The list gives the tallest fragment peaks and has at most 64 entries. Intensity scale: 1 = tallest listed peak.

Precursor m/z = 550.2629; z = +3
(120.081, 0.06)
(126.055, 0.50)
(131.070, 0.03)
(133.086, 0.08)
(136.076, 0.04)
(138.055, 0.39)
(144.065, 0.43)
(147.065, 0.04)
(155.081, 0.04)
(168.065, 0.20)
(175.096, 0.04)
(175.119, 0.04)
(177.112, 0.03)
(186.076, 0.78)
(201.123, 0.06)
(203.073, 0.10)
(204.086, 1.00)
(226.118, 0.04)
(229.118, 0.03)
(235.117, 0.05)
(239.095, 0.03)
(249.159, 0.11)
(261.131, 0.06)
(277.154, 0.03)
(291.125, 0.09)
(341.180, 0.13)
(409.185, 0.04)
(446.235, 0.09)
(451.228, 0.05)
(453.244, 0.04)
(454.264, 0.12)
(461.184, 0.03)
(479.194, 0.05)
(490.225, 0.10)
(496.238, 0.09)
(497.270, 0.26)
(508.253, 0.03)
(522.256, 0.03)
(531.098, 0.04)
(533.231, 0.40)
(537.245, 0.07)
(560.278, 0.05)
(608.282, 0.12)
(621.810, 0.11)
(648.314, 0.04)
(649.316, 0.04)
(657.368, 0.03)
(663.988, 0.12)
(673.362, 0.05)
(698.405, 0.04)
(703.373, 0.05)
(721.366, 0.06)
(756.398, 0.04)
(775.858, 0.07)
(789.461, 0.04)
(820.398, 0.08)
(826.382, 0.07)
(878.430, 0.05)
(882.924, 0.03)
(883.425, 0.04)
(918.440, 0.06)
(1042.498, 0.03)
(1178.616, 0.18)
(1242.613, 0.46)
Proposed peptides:
1. ISSSFLAQSM[+15.9949]R with O-linked sugar of composition HexNAc2 (+406.159 Da) (unlocalised): 90%
Observed mass: 1647.767 Da
Ions assigned: 204.086 [oxonium HexNAc]; 186.076 [oxonium HexNAc-H2O]; 1242.613 [Y0]; 144.065 [oxonium HexNAc fragment]; 138.055 [oxonium HexNAc fragment]; 168.065 [oxonium HexNAc-2H2O]; 608.282 [y5]; 621.810 [Y0²⁺]; 537.245 [y4]; 721.366 [y6]; 120.081 [imm. F]; 201.123 [b2]; 175.119 [y1]; 409.185 [y3]; 1042.498 [y9]; 522.256 [b5]; 657.368 [y6-CH4SO]

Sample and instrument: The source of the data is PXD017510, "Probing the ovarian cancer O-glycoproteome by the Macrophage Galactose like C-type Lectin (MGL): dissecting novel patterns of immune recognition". The sample material stems from Homo sapiens. Sample conditions: strain: OVCAR-3; material: total cell lysate; genotype: COSMC knockout (SimpleCell); medium: RPMI 1640 with 10% fetal calf serum; health: ovarian cancer; extract: VVA lectin weak affinity chromatography Tn-glycopeptide enrichment. The protease used was trypsin. Peptides were fragmented with HCD and the spectra were recorded on Orbitrap Fusion.